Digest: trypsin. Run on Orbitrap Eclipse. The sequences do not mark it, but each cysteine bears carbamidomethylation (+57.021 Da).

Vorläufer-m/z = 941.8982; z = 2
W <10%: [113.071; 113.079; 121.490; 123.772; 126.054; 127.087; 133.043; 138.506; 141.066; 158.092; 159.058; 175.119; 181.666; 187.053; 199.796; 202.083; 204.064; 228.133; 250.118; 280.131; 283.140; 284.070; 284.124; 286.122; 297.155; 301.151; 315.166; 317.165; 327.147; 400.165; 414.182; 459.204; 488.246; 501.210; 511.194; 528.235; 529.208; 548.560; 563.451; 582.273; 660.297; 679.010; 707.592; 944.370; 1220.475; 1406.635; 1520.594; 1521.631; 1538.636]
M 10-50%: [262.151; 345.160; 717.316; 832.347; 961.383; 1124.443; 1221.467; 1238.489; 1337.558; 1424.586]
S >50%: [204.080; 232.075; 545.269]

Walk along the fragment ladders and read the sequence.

The neutral mass of the precursor (m/z 941.8982, 2+) is 1881.782 Da.

We read the y series from the C-terminus, starting from water plus a proton (19.018):
y1 175.119: +156.101 = R
y2 262.151: +87.032 = S
y4 488.246: +226.095 = possibly E + P (order not shown)
y5 545.269: +57.023 = G
y6 660.297: +115.028 = D
y7 717.316: +57.019 = G
y8 832.347: +115.031 = D
y9 961.383: +129.036 = E
y10 1124.443: +163.060 = Y
y11 1238.489: +114.046 = N
y12 1337.558: +99.069 = V
y13 1424.586: +87.028 = S
y14 1538.636: +114.050 = N
Last y -> MH+ (whole peptide): 344.15 = a gap (residues unknown)

b series, N-terminal end first, starting from the mass of a proton (1.007):
b2 232.075: +231.068 = possibly A + C(+57.02) (order not shown)
b3 345.160: +113.085 = L/I
b4 459.204: +114.044 = N

Partial sequence: [gap 231.068]LNSVNYEDGDG[gap 226.095]SR. Leu and Ile weigh the same, so both are written L.

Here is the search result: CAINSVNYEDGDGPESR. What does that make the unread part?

- C[Carbamidomethyl]A: calculated 231.068, observed 231.068
- PE: calculated 226.095, observed 226.095
The peptide's calculated mass is 1881.780 Da.

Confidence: 0.99
Ion assignments: 175.119: y1 | 262.151: y2 | 488.246: y4 | 545.269: y5 | 660.297: y6 | 717.316: y7 | 832.347: y8 | 961.383: y9 | 1124.443: y10 | 1238.489: y11 | 1337.558: y12 | 1424.586: y13 | 1538.636: y14 | 232.075: b2 | 345.160: b3 | 459.204: b4 | 158.092: y1-NH3 | 528.235: y5-NH3 | 944.370: y9-NH3 | 1220.475: y11-H2O | 1221.467: y11-NH3 | 327.147: b3-H2O | 529.208: b5-NH3 | 133.043: a1 | 204.080: a2 | 317.165: a3 | 202.083: int NS | 228.133: int IN | 283.140: int NSV-H2O | 284.124: int GPE | 297.155: int INS-H2O | 301.151: int NSV | 315.166: int INS